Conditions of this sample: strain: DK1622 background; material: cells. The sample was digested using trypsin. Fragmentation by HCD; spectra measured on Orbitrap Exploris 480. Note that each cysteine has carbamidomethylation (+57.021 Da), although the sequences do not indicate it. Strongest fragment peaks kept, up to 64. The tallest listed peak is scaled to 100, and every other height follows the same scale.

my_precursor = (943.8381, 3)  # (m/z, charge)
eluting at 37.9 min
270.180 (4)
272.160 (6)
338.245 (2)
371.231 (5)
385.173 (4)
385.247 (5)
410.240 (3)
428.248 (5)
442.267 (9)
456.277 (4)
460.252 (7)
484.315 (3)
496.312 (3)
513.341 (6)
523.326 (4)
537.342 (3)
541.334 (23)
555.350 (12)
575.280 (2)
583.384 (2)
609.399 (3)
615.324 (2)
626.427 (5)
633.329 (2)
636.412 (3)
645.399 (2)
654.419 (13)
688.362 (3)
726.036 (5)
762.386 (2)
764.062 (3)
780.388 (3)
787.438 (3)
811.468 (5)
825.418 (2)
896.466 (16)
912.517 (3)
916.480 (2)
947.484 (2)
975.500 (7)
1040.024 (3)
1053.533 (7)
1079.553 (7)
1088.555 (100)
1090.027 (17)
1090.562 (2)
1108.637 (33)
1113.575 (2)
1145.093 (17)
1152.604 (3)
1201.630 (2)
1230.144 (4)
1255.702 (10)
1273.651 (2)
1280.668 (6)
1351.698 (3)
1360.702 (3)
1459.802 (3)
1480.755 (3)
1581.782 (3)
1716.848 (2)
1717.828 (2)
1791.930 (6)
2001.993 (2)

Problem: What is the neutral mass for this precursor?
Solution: M = (m/z − 1.00728) × 3 = 2828.492 Da.

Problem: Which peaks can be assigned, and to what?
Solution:
- 460.252: y4
- 575.280: y5 +D
- 688.362: y6 +L
- 787.438: y7 +V
- 916.480: y8 +E
- 1053.533: y9 +H
- 1152.604: y10 +V
- 1280.668: y11 +Q
- 1351.698: y12 +A
- 1480.755: y13 +E
- 1581.782: y14 +T
- 1791.930: y16 +PL
- 896.466: y16^2
- 975.500: y18^2 +GT
- 1040.024: y19^2 +E
- 1088.555: y20^2 +P
- 1145.093: y21^2 +L
- 1201.630: y22^2 +L
- 1230.144: y23^2 +G
- 270.180: b3 +AVV
- 371.231: b4 +T
- 428.248: b5 +G
- 541.334: b6 +L
- 654.419: b7 +L
- 1079.553: y20-18^2
- 410.240: b5-18
- 523.326: b6-18
- 636.412: b7-18
- 513.341: a6
- 626.427: a7
- 272.160: internal TGL
- 385.173: internal PEGT
- 385.247: internal TGLL

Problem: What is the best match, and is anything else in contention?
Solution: AVVTGLLPEGTPLTEAQVHEVLDAVDR
Confidence: 0.99
Likely also present: VLTDGFFPVTPVTELPR (2+, m/z 944.51): b6 633.329, b7 780.388, y7 811.468, y8 912.517, y10 1108.637, y11 1255.702, y13 1459.802